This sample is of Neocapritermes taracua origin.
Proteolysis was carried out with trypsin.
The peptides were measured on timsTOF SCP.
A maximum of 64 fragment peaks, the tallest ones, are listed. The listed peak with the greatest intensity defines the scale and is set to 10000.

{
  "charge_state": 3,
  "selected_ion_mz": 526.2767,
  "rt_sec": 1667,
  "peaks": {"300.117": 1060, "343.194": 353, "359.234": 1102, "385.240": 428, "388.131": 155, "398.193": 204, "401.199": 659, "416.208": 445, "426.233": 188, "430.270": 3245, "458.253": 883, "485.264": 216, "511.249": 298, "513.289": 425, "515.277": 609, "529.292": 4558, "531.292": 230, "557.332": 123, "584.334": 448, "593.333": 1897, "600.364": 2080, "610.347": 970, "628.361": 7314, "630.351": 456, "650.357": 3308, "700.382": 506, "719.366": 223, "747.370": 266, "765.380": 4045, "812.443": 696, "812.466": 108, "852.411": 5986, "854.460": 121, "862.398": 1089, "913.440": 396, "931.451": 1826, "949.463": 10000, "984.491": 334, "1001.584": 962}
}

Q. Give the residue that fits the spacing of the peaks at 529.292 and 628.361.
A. The separation is 99.069, consistent with valine (V) at residue mass 99.068.

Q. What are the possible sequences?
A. {"KDTIAVPSN[Deamidated]GYAAIR": "99%"}

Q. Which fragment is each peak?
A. 359.234 [y3] | 430.270 [y4] | 593.333 [y5] | 650.357 [y6] | 765.380 [y7] | 852.411 [y8] | 949.463 [y9] | 458.253 [b4] | 529.292 [b5] | 628.361 [b6] | 812.443 [b8] | 984.491 [b10] | 931.451 [y9-H2O] | 610.347 [b6-H2O] | 600.364 [a6] | 300.117 [internal-PSN[Deamidated]] | 385.240 [internal-TIAV] | 401.199 [internal-DTIA]